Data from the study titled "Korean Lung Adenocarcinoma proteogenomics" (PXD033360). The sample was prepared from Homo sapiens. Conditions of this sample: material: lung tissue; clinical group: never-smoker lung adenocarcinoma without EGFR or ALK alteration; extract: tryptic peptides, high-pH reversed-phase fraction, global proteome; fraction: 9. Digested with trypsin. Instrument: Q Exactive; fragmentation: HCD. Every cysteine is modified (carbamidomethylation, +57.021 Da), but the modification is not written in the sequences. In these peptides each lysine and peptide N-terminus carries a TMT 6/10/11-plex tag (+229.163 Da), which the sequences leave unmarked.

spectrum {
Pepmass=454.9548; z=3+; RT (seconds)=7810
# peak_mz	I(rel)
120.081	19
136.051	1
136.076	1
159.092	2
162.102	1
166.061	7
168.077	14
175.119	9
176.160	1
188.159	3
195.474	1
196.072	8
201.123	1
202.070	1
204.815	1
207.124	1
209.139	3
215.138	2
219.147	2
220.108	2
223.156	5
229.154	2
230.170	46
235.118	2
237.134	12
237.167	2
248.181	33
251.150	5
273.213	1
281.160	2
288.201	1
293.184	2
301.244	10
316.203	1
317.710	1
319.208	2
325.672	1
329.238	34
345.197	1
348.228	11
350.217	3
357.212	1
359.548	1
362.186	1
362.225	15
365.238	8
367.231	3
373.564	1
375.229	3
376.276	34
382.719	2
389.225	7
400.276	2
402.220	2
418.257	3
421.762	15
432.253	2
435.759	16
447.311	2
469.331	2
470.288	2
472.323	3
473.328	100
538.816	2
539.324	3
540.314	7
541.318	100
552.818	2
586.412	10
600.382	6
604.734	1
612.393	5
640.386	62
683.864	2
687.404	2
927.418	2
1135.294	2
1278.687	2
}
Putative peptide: VPDVHLPK [0.95]
Modified residues: only the fixed ones; Calculated mass: 1361.8437 Da; Mass error: -0.8 ppm; Explained intensity: 63%; Cleavages seen: 6 of 7; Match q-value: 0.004; From protein: Periaxin (PRX, Q9BXM0); Protein's organism: Homo sapiens; Observed mass: 1361.843 Da; Residues the ladder does not order: P2-D3
Peak identities:
* 376.276 = y1
* 473.328 = y2
* 237.167 = y2++
* 586.412 = y3
* 329.238 = b1
* 541.318 = b3
* 640.386 = b4
* 389.225 = b5++
* 301.244 = a1
* 612.393 = a4
* 209.139 = internal VH-CO
* 223.156 = internal HL-CO
* 237.134 = internal VH
* 251.150 = internal HL
* 350.217 = internal VHL
* 230.170 = intact tag